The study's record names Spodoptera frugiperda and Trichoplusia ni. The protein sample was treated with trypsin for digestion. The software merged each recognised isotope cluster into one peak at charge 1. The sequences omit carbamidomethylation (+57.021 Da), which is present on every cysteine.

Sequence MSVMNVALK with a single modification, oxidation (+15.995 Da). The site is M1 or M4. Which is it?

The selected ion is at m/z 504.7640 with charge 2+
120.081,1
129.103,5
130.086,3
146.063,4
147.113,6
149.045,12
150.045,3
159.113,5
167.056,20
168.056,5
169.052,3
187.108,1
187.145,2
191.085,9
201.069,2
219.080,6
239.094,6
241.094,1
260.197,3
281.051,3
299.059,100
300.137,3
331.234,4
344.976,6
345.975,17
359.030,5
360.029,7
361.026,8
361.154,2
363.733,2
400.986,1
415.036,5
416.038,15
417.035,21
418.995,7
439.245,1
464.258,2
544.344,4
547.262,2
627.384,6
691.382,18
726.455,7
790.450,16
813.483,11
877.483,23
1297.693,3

Localized to M4: MSVM[Oxidation]NVALK. Take y6 at 691.382, y7 at 790.450 and y8 at 877.483: this evidence fits M4 and not M1.

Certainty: very high
Marked peaks: 147.11 [y1], 260.20 [y2], 331.23 [y3], 544.34 [y5], 691.38 [y6], 790.45 [y7], 877.48 [y8], 439.25 [y8^2+], 219.08 [b2], 129.10 [y1-H2O], 130.09 [y1-NH3], 627.38 [y6-CH4SO], 726.46 [y7-CH4SO], 813.48 [y8-CH4SO], 201.07 [b2-H2O], 300.14 [b3-H2O], 191.09 [a2], 361.15 [int. VM[Oxidation]N]